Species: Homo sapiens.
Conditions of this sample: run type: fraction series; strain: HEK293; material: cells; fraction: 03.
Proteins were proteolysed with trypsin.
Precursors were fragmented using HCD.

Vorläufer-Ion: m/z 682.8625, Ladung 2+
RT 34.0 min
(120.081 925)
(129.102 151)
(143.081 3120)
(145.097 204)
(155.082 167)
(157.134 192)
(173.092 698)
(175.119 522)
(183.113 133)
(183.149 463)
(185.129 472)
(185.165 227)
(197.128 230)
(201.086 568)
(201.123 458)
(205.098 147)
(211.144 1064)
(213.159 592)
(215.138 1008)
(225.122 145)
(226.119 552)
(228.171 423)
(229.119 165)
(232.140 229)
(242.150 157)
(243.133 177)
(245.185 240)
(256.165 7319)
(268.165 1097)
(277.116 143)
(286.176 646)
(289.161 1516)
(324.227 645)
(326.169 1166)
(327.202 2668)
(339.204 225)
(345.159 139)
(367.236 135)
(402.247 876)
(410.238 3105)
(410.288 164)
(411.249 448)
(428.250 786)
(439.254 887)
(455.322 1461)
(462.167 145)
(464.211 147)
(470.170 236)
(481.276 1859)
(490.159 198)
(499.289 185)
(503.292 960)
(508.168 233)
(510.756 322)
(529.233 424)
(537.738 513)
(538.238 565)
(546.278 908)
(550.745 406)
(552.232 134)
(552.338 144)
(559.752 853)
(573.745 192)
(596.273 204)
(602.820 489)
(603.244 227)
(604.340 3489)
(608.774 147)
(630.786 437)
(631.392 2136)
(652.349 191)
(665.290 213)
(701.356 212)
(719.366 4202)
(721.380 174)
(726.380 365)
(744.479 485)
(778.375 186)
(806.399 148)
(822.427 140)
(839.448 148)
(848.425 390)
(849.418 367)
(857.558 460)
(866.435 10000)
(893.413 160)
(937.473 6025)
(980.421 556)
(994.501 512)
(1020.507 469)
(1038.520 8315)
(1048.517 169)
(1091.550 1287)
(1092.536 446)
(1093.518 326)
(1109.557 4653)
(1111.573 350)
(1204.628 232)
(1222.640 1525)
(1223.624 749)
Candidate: (+43.01)-VLATAFDTTLGGR
Match probability: 99%
Modified residues: carbamylation on the N-terminus; Precursor error: +0.6 ppm; Intensity explained: 75%; Protein: Heat shock 70 kDa protein 4 (HSPA4, P34932); Position in protein: 222-234; Organism: Homo sapiens; Measured neutral mass: 1363.710 Da; Order not fixed by the main ion series: none
Matched peaks: 120.081 = imm(F), 143.081 = b1, 145.097 = internal-AT-CO, 155.082 = internal-AT-H2O, 157.134 = internal-LA-CO, 173.092 = internal-AT, 175.119 = y1, 185.129 = internal-LA, 197.128 = internal-TL-H2O, 215.138 = internal-TL, 228.171 = a2, 232.140 = y2, 256.165 = b2, 268.165 = internal-LAT-H2O, 286.176 = internal-LAT, 289.161 = y3, 327.202 = b3, 402.247 = y4, 410.238 = b4-H2O, 428.250 = b4, 481.276 = b5-H2O, 499.289 = b5, 503.292 = y5, 510.756 = y10-H2O++, 546.278 = y11-H2O++, 602.820 = y12-H2O++, 604.340 = y6, 701.356 = y7-H2O, 719.366 = y7, 848.425 = y8-H2O, 866.435 = y8, 937.473 = y9, 1020.507 = y10-H2O, 1038.520 = y10, 1091.550 = y11-H2O, 1092.536 = y11-NH3, 1109.557 = y11, 1204.628 = y12-H2O, 1222.640 = y12